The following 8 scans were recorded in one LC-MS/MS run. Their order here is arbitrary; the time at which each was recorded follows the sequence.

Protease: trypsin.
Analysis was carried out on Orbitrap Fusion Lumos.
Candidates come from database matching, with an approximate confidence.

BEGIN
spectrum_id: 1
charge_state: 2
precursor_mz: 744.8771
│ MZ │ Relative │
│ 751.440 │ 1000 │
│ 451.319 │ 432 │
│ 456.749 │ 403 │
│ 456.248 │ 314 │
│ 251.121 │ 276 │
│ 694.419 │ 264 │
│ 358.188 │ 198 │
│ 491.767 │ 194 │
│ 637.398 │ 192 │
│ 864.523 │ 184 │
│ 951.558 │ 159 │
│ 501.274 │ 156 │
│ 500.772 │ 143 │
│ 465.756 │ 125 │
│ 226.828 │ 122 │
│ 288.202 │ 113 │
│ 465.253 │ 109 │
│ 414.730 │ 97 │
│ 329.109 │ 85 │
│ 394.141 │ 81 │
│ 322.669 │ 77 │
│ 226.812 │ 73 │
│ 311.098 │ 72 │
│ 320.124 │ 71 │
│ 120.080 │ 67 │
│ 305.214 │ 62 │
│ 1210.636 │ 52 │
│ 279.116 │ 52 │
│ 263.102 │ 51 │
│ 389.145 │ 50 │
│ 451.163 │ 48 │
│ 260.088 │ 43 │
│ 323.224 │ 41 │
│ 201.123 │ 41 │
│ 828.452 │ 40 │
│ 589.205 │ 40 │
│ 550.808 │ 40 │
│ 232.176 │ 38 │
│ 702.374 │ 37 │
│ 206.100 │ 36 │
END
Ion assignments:
y1+: 451.319
y2+: 637.398
y3+: 694.419
y4+: 751.440
y5+: 864.523
y6+: 951.558
y9+: 1210.636
b2+: 279.116
b3+: 394.141
b4+: 451.163
a2+: 251.121
SI internal: 201.123
DGS internal: 260.088
FD internal: 263.102
FDG internal: 320.124
Imm-F: 120.080
whole tag: 305.214
Candidate: MFDGSSIGGWK(tmtpro) 99%
Retention time: 68.4 min

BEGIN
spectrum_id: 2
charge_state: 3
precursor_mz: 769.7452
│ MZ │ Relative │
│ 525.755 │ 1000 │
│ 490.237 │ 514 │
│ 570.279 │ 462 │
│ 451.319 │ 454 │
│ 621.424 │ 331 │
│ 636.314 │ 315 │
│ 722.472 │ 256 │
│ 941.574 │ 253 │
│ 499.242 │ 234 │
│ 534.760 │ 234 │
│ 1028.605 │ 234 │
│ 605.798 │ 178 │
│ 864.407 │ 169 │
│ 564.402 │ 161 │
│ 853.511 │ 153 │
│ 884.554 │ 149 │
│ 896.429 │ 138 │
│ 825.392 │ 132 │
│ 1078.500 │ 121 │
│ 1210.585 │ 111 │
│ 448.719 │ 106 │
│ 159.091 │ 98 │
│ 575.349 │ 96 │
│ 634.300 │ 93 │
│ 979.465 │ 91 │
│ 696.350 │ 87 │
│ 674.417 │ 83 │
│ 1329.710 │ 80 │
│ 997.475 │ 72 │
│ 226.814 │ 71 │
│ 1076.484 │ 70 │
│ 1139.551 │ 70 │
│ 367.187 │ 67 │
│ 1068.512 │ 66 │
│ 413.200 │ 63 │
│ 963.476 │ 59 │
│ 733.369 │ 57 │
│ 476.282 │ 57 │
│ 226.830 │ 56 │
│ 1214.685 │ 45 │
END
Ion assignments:
y1+: 451.319
y2+: 564.402
y3+: 621.424
y4+: 722.472
y5+: 853.511
b3+: 696.350
b4+: 825.392
b5+: 896.429
b6+: 997.475
b7+: 1068.512
b8+: 1139.551
b9+: 1210.585
b6-H2O+: 979.465
Candidate: (tmtpro)-FEDQ(deam)ATAAAMLMTGIK(tmtpro) 99%
Retention time: 90.7 min

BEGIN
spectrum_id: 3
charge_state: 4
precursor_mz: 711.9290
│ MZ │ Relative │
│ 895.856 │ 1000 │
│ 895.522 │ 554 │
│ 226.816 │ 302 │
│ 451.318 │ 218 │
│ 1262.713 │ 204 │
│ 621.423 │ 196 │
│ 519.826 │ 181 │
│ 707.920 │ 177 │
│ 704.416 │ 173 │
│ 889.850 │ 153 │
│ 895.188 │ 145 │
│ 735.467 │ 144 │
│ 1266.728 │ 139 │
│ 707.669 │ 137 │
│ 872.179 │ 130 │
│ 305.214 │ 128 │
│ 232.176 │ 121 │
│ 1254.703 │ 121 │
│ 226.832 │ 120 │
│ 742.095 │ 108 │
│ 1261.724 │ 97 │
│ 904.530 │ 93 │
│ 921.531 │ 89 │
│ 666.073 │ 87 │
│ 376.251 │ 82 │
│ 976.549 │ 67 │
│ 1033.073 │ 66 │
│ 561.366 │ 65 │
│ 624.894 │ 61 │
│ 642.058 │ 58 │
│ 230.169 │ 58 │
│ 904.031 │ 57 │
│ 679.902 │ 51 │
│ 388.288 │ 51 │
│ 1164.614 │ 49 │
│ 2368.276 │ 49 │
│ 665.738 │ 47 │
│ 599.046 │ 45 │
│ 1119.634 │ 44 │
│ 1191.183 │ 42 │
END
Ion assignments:
y1+: 451.318
y3+: 621.423
y4+: 735.467
y6+: 921.531
y8+: 1164.614
y11++: 904.031
b1+: 376.251
b4++: 519.826
b6++: 624.894
b8+++: 599.046
b9+++: 642.058
b10+++: 665.738
b12+++: 742.095
y11-NH3++: 895.522
prec-NH3++++: 707.669
whole tag: 305.214
b10+++ iso1: 666.073
prec-NH3++++ iso1: 707.920
y11++ iso1: 904.530
Candidate: (tmtpro)-ATK(tmtpro)EPIK(tmtpro)NEAN(deam)NGLK(tmtpro) 85% / (tmtpro)-ATK(tmtpro)EPIK(tmtpro)NEANN(deam)GLK(tmtpro) 10%
Retention time: 51.9 min

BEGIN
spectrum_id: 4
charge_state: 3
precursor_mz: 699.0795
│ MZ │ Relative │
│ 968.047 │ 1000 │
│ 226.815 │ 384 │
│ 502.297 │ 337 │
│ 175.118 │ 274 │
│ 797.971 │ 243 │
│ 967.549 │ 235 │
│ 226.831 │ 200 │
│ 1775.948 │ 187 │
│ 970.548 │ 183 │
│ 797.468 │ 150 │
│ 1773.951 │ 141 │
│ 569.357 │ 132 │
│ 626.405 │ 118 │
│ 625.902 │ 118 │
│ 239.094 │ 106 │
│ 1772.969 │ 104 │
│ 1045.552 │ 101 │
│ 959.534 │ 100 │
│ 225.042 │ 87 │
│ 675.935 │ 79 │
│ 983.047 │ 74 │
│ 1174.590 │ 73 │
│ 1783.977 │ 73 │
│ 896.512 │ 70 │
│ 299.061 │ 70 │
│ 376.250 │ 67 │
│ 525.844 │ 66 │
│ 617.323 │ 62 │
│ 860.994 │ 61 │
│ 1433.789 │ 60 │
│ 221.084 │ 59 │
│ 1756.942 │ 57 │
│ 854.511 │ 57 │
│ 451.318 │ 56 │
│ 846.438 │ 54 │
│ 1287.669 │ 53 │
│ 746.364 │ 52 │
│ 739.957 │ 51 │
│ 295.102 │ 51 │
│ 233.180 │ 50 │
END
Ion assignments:
y1+: 175.118
y4+: 502.297
y5+: 617.323
y6+: 746.364
y9+: 1045.552
y10+: 1174.590
y11+: 1287.669
b1+: 376.250
b4++: 525.844
b5++: 569.357
b6++: 625.902
b8++: 739.957
b9++: 797.468
b6++ iso1: 626.405
b9++ iso1: 797.971
Candidate: (tmtpro)-AK(tmtpro)LESLVEDLVN(deam)R 95%
Retention time: 89.2 min

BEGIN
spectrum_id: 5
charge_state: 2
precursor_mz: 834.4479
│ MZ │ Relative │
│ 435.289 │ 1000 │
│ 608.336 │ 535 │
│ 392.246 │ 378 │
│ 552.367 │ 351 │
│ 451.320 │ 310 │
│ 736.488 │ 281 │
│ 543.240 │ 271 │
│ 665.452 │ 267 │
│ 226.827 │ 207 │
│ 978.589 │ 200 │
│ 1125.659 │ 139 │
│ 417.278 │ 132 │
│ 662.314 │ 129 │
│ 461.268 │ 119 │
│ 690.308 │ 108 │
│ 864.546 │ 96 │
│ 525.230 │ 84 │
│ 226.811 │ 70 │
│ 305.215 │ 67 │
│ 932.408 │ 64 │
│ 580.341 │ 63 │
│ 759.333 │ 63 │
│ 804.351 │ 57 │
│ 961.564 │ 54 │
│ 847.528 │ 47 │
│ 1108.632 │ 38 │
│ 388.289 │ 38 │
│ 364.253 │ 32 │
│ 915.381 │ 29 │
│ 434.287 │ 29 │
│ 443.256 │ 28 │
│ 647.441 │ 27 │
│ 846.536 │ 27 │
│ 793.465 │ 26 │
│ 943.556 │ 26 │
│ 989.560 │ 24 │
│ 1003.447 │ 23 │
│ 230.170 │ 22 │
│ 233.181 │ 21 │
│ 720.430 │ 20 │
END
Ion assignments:
y1+: 451.320
y2+: 552.367
y3+: 665.452
y4+: 736.488
y5+: 864.546
y6+: 978.589
y7+: 1125.659
b1+: 392.246
b2+: 543.240
b3+: 690.308
b4+: 804.351
b5+: 932.408
b6+: 1003.447
y3-H2O+: 647.441
y5-H2O+: 846.536
y5-NH3+: 847.528
y6-NH3+: 961.564
y7-NH3+: 1108.632
b2-H2O+: 525.230
b5-NH3+: 915.381
a1+: 364.253
a3+: 662.314
whole tag: 305.215
Candidate: (tmtpro)-SC(triox)FNQALTK(tmtpro) 90%
Retention time: 63.4 min

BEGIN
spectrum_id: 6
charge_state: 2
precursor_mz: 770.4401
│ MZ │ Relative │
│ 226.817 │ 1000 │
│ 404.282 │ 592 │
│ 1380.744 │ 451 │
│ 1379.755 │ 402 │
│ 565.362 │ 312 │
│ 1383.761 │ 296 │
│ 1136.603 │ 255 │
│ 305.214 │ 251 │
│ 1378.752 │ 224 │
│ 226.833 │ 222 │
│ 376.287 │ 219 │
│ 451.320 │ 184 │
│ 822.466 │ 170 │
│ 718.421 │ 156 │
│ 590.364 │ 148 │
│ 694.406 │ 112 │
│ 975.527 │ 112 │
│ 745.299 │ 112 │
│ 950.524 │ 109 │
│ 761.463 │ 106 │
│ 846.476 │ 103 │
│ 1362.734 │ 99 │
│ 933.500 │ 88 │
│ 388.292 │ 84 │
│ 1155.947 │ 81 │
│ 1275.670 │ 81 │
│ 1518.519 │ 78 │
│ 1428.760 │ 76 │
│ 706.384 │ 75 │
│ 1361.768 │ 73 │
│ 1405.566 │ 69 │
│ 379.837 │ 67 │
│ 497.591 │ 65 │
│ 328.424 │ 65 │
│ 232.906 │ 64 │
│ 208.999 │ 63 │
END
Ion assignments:
y1+: 451.320
y3+: 565.362
y4+: 694.406
y5+: 822.466
y6+: 950.524
y7+: 1136.603
b1+: 404.282
b2+: 590.364
b3+: 718.421
b4+: 846.476
b5+: 975.527
y6-NH3+: 933.500
a1+: 376.287
whole tag: 305.214
Candidate: (tmtpro)-VWQQQ(deam)GGK(tmtpro) 99%
Retention time: 53.3 min

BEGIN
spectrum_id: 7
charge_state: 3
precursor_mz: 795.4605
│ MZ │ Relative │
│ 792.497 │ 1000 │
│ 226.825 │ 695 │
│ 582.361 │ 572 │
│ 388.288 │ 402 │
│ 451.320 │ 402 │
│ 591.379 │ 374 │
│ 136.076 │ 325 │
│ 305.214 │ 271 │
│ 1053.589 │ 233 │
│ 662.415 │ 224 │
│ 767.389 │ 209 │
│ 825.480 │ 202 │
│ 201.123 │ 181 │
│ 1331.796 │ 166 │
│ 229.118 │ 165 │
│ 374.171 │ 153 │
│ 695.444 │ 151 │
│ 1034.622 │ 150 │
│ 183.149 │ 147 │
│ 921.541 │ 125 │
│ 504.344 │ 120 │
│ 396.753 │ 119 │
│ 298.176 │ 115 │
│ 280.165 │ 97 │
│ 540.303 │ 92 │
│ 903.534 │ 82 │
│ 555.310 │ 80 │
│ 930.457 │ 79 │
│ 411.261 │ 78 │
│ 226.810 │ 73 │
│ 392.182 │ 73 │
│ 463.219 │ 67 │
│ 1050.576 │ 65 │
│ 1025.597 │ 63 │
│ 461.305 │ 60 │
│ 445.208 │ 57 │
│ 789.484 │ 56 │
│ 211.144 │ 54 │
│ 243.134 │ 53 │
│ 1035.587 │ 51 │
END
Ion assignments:
y1+: 451.320
y2+: 582.361
y3+: 695.444
y4+: 792.497
y4++: 396.753
y5+: 921.541
y6+: 1034.622
y9+: 1331.796
b2+: 229.118
b3+: 392.182
b4+: 463.219
b7+: 1053.589
y5-H2O+: 903.534
b3-H2O+: 374.171
b4-H2O+: 445.208
b7-H2O+: 1035.587
a2+: 201.123
a7+: 1025.597
PI-CO internal: 183.149
PI internal: 211.144
LE internal: 243.134
PTV-H2O internal: 280.165
PTV internal: 298.176
PTVL internal: 411.261
AK(tmtpro) internal: 504.344
PTVLE internal: 540.303
SAK(tmtpro) internal: 591.379
ASAK(tmtpro) internal: 662.415
Imm-Y: 136.076
whole tag: 305.214
Candidate: EVYASAK(tmtpro)PTVLEPIMK(tmtpro) 99%
Retention time: 72.3 min

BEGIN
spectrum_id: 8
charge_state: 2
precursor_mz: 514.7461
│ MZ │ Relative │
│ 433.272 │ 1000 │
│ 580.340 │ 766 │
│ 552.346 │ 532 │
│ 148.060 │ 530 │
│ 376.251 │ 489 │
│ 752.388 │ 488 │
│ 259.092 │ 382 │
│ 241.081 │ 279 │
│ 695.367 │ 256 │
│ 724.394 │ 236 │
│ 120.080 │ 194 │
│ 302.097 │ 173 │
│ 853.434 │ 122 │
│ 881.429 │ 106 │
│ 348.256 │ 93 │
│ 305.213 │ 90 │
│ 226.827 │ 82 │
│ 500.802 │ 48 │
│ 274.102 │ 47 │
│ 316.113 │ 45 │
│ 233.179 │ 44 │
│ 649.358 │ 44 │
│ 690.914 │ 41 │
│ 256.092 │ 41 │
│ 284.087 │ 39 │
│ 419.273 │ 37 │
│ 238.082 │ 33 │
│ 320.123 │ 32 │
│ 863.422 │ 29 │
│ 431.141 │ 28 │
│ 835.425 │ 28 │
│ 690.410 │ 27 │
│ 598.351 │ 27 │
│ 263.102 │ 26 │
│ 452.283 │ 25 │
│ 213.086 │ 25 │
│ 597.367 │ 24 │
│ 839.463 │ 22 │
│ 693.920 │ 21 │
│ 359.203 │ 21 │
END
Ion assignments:
y1+: 148.060
b1+: 376.251
b2+: 433.272
b3+: 580.340
b4+: 695.367
b5+: 752.388
b6+: 881.429
y2-H2O+: 259.092
y3-H2O+: 316.113
y4-H2O+: 431.141
b6-H2O+: 863.422
a1+: 348.256
a3+: 552.346
a5+: 724.394
a6+: 853.434
FN(deam) internal: 263.102
N(deam)GE-H2O internal: 284.087
N(deam)GE internal: 302.097
GFN(deam) internal: 320.123
Imm-F: 120.080
whole tag: 305.213
Candidate: (tmtpro)-AGFN(deam)GEE 99%
Retention time: 44.7 min